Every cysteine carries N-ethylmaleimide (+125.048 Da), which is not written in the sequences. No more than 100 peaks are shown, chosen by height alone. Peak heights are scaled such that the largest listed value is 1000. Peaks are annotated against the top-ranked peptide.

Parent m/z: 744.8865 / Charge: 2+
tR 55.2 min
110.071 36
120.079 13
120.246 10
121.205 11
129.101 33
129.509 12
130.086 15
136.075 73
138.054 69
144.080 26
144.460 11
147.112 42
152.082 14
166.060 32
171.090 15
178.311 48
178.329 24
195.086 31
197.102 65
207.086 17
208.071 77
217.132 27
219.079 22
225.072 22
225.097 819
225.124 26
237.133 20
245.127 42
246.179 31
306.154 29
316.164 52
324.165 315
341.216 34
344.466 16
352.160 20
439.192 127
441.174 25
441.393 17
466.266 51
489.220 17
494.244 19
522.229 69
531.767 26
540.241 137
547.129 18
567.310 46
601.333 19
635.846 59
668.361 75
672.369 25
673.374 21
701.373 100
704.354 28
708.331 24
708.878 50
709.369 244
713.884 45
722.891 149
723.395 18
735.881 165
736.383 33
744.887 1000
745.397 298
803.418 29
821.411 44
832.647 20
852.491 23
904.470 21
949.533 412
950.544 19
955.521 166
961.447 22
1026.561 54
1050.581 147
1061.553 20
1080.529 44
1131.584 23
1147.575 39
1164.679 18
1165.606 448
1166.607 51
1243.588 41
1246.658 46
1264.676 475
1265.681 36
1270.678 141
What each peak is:
- y1 +K, 147.11
- y2 +V, 246.18
- y4 +GY, 466.27
- y5 +T, 567.31
- y6 +T, 668.36
- y8 +AI, 852.49
- y9 +P, 949.53
- y10 +T, 1050.58
- y11 +D, 1165.61
- y12 +V, 1264.68
- y13 2+ +H, 701.37
- b2 +SH, 225.10
- b3 +V, 324.17
- b4 +D, 439.19
- b5 +T, 540.24
- b7 +PA, 708.33
- b8 +I, 821.41
- b11 +TTG, 1080.53
- b12 +Y, 1243.59
- y1-H2O, 129.10
- y1-NH3, 130.09
- y12-H2O, 1246.66
- b2-H2O, 207.09
- b3-H2O, 306.15
- b5-H2O, 522.23
- b11-H2O 2+, 531.77
- a2, 197.10
- precursor-H2O 2+, 735.88
- precursor 2+, 744.89
- internal HV, 237.13
- internal HVD, 352.16
- immonium H, 110.07
- immonium Y, 136.08
- precursor-H2O 2+ M+1, 736.38
- y9 M+1, 950.54
- y11 M+1, 1166.61
- y12 M+1, 1265.68
Candidate: SHVDTPAITTGYVK
Match confidence: confident
Monoisotopic mass: 1487.7620 Da
Precursor error: -2.4 ppm
Matched intensity: 70%
Cleavages seen: 13 of 13
Precursor neutral mass: 1487.758 Da

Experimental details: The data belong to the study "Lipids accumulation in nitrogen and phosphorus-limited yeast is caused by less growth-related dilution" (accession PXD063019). Organisms in this study: Yarrowia lipolytica and Rhodotorula toruloides. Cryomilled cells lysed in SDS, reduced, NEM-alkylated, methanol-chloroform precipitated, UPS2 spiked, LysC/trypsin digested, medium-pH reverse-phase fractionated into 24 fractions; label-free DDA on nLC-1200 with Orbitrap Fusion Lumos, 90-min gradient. Sample conditions: strain: IFO0880; material: cells; method: label-free data-dependent acquisition, Orbitrap Fusion Lumos. Protein cleavage by trypsin. Tandem mass spectra were obtained by HCD.